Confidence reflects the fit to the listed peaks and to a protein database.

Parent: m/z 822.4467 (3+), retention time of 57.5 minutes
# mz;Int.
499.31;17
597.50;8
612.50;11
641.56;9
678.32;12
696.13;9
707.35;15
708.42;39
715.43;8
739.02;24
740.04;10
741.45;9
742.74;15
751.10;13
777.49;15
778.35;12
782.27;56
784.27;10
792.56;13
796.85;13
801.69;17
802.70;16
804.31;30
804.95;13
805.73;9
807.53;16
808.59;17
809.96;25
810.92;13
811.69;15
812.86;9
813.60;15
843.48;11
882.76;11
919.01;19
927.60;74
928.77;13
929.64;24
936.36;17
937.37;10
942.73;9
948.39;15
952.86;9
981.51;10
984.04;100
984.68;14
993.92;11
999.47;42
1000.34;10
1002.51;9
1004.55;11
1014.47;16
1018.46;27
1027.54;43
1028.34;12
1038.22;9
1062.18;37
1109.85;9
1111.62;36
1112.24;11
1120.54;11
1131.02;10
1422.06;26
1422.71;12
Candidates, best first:
1) AVGYPVQNLM(ox)QPVAVAQAISPAPK: fairly high, 90%
Modified residues: oxidation on M10
Mass error: +1.4 ppm
Residues the ladder does not order: A1-Y4, P5-Q7, N8-V13, A16-A18, P21-A22, P23-K24
What each peak is: y5+ 499.31, y6+ 612.50, y10+ 981.51, y20++ 1038.22, b7+ 715.43, b13++ 707.35, b15++ 792.56, b18++ 927.60, b19++ 984.04, b20++ 1027.54, b22++ 1111.62

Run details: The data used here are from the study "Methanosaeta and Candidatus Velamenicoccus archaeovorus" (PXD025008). For digestion, trypsin was used. The measurements used LTQ Orbitrap Velos as the mass spectrometer and CID for fragmentation. Expect fragment mass errors of up to 0.5 m/z.